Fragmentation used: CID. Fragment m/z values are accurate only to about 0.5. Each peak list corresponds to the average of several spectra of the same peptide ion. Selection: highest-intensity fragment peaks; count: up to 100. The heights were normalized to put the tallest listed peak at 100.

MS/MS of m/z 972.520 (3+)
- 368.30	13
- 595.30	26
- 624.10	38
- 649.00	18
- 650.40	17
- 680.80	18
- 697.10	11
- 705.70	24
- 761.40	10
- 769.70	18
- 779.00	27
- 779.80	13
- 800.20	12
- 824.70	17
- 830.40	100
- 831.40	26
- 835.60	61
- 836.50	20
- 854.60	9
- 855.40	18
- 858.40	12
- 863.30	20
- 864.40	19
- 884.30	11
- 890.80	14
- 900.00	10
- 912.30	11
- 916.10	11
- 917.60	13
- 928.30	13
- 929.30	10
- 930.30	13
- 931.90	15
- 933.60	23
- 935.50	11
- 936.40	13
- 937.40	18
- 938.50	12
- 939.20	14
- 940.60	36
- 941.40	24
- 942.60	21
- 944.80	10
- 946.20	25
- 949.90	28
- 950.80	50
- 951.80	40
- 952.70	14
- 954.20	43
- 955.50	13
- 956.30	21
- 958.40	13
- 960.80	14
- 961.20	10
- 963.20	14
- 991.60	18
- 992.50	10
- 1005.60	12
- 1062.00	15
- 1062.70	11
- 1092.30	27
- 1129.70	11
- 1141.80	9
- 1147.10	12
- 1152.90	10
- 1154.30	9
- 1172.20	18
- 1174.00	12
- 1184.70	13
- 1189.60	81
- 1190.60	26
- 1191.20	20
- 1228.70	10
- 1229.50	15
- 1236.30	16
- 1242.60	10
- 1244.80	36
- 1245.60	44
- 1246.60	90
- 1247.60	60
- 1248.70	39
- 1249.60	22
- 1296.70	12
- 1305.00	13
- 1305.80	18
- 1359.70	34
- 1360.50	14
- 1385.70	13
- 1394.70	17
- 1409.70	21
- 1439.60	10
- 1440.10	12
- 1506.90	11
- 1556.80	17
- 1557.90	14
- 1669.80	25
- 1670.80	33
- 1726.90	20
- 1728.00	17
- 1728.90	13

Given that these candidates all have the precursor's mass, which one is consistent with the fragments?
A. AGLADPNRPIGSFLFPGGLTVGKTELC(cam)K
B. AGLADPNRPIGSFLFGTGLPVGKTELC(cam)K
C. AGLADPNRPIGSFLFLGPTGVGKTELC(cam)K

Candidate C, AGLADPNRPIGSFLFLGPTGVGKTELC(cam)K. Ion types: b and y; matched: 22 for A, 23 for B and 31 for C.

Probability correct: 99%
Ion assignments: {"650.40": "y5", "1189.60": "y11", "595.30": "y11(2+)", "1246.60": "y12", "624.10": "y12(2+)", "1359.70": "y13", "1506.90": "y14", "956.30": "y18(2+)", "1244.80": "y23(2+)", "830.40": "y23(3+)", "1394.70": "y26(2+)", "1005.60": "b10", "649.00": "b13(2+)", "1409.70": "b14", "1556.80": "b15", "779.00": "b15(2+)", "1669.80": "b16", "835.60": "b16(2+)", "1726.90": "b17", "963.20": "b19(2+)", "761.40": "y6-NH3", "954.20": "b19-H2O(2+)", "991.60": "b20(2+) or y9", "1190.60": "y11 isotope", "1247.60": "y12 isotope", "1360.50": "y13 isotope", "1557.90": "b15 isotope", "1728.00": "b17 isotope"}